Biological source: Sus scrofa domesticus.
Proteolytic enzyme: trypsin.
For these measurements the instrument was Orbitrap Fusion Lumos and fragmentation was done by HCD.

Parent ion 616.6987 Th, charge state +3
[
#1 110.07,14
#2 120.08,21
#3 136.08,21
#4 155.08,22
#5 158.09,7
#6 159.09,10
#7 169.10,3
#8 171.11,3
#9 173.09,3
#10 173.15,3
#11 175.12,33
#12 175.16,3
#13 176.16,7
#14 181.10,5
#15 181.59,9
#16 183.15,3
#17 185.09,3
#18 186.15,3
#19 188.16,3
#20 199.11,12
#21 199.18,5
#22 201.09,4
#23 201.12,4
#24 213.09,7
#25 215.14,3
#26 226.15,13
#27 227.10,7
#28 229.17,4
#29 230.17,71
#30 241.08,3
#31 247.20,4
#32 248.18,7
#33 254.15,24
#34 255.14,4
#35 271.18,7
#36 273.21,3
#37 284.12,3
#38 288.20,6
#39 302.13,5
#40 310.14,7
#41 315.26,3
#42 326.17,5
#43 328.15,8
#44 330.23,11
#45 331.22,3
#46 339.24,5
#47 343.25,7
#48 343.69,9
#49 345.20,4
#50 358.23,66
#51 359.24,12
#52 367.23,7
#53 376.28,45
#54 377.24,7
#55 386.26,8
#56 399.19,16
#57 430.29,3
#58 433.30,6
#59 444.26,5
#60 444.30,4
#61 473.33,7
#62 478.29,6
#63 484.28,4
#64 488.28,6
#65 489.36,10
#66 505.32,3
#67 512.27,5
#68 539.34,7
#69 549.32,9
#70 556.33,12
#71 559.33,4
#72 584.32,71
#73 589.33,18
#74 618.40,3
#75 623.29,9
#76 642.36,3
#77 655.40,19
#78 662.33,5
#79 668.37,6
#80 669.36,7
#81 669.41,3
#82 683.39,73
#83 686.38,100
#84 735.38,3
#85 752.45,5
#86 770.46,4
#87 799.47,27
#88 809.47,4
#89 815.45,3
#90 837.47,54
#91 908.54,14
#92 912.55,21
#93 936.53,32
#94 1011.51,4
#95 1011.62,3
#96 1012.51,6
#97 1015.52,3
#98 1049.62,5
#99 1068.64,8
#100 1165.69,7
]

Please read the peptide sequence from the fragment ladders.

The precursor m/z of 616.6987 at charge 3+ translates to a neutral mass of 1847.074 Da.

With water plus a proton (19.018) as the starting point, the y ladder from the C-terminus reads:
y1 175.12: +156.10 = R
y2 288.20: +113.08 = L/I
y3 359.24: +71.04 = A
y4 488.28: +129.04 = E
y5 589.33: +101.05 = T
y6 686.38: +97.05 = P
y7 799.47: +113.09 = L/I
y8 912.55: +113.08 = L/I
y9 1011.62: +99.07 = V
y10 1068.64: +57.02 = G
y11 1165.69: +97.05 = P
Last y ion to whole peptide (MH+): 682.39 = a gap, not read here

The b series is read from the N-terminus and starts from a proton (1.007):
b1 358.23: +357.22 = Q with the terminal +229.16
b3 584.32: +226.09 = possibly E + P (order not shown)
b4 683.39: +99.07 = V
b6 837.47: +154.08 = possibly G + P (order not shown)
b7 936.53: +99.06 = V
b8 1049.62: +113.09 = L/I

These steps get as far as (tmt)-Q[gap 226.09]VPGVLLPTEALR, leaving the gaps open. L stands for leucine or isoleucine, which have the same mass.

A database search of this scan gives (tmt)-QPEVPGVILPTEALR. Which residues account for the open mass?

226.09 = PE (calculated 226.095)
Its calculated mass is 1847.072 Da, and the precursor gives 1847.074.

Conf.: very high, 99%
Peak annotations:
m/z 155.08: internal PG
m/z 158.09: y1-NH3
m/z 171.11: internal PT-CO
m/z 173.09: internal EA-CO
m/z 175.12: y1
m/z 181.10: internal PT-H2O
m/z 199.11: internal PT
m/z 201.09: internal EA
m/z 227.10: internal PE
m/z 230.17: intact tag
m/z 254.15: internal VPG
m/z 271.18: y2-NH3
m/z 284.12: internal TEA-H2O
m/z 288.20: y2
m/z 302.13: internal TEA
m/z 310.14: internal PTE-H2O
m/z 326.17: internal PEV
m/z 328.15: internal PTE
m/z 330.23: a1
m/z 343.69: y6++
m/z 358.23: b1
m/z 359.24: y3
m/z 367.23: internal PGVI
m/z 399.19: internal PTEA
m/z 488.28: y4
m/z 512.27: internal PTEAL
m/z 556.33: a3
m/z 584.32: b3
m/z 589.33: y5
m/z 655.40: a4
m/z 668.37: y6-H2O
m/z 669.36: y6-NH3
m/z 683.39: b4
m/z 686.38: y6
m/z 799.47: y7
m/z 809.47: a6
m/z 837.47: b6
m/z 908.54: a7
m/z 912.55: y8
m/z 936.53: b7
m/z 1011.62: y9
m/z 1049.62: b8
m/z 1068.64: y10
m/z 1165.69: y11